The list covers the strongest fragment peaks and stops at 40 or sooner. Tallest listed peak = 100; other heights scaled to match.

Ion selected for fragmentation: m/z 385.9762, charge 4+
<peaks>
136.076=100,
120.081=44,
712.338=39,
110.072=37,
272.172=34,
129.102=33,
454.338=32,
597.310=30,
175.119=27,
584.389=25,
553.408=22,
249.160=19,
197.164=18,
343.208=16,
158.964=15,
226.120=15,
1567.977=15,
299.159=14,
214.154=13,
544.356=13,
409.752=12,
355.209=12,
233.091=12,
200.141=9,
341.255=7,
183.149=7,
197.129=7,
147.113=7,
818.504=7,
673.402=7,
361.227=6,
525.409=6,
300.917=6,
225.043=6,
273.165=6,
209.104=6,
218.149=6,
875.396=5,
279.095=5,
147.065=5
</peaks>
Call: KVLLVLYDGGQHAK, 99%
Mods: none | Chemical formula: C71H117N19O19 | Monoisotopic mass: 1539.8773 Da | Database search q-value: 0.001 | Observed mass: 1539.876 Da | Peptide ends: one end was not made by the enzyme | Residues the ladder does not order: K1-L3, G9-Q11
Fragment matches:
m/z 147.113: y1+
m/z 218.149: y2+
m/z 355.209: y3+
m/z 597.310: y6+
m/z 299.159: y6++
m/z 712.338: y7+
m/z 875.396: y8+
m/z 300.917: y11++++
m/z 341.255: b3+
m/z 454.338: b4+
m/z 553.408: b5+
m/z 129.102: y1-H2O+
m/z 200.141: y2-H2O+
m/z 525.409: a5+
m/z 209.104: int. HA
m/z 110.072: immonium H
m/z 136.076: immonium Y

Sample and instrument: Origin (species): Verticillium dahliae JR2. Protease: trypsin. The mass spectrometer used was Q Exactive HF, with HCD as the fragmentation method.